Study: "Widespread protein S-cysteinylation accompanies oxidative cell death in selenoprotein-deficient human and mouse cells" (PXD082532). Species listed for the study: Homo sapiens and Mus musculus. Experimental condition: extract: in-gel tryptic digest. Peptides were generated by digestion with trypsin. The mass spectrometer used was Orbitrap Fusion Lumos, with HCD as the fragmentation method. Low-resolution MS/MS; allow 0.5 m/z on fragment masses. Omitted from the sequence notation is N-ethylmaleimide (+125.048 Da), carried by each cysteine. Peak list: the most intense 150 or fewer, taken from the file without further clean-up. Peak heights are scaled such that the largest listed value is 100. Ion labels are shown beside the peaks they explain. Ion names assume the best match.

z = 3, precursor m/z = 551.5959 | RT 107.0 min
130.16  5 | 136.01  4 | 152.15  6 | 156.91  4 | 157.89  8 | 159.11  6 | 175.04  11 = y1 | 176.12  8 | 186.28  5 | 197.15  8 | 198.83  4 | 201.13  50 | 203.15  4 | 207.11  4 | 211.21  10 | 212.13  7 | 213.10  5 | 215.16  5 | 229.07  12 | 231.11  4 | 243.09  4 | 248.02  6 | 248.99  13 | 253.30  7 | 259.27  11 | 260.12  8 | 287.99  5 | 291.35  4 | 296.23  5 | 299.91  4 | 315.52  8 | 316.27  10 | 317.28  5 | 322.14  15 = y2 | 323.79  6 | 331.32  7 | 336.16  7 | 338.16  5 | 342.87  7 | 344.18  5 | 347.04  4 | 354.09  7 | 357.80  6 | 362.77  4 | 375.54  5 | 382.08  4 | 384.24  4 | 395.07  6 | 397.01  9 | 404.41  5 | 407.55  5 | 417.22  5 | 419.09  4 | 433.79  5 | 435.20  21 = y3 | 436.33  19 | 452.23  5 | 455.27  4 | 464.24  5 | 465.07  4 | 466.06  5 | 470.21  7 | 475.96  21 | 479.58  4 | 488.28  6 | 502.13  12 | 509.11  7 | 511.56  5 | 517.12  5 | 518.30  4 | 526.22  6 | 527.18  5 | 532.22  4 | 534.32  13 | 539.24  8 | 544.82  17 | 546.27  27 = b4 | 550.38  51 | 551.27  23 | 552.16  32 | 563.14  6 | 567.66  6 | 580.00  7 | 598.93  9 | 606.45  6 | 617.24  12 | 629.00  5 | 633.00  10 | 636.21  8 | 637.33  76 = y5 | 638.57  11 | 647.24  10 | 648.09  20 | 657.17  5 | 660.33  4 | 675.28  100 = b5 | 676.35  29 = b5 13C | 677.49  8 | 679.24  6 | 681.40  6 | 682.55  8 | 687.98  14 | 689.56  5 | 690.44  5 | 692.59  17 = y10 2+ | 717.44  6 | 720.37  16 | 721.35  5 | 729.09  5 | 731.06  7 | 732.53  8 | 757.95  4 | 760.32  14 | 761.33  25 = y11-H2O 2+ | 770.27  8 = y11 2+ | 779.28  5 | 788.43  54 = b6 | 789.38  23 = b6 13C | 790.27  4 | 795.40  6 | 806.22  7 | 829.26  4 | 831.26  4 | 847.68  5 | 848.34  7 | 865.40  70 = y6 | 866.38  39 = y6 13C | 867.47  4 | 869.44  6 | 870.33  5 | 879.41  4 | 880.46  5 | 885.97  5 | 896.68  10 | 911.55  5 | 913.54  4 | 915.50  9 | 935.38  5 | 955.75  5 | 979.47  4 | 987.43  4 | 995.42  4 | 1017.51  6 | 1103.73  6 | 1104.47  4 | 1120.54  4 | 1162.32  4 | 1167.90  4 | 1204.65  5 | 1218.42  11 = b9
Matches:
#1 (+42.01)-ARFEELCSDLFR [fair]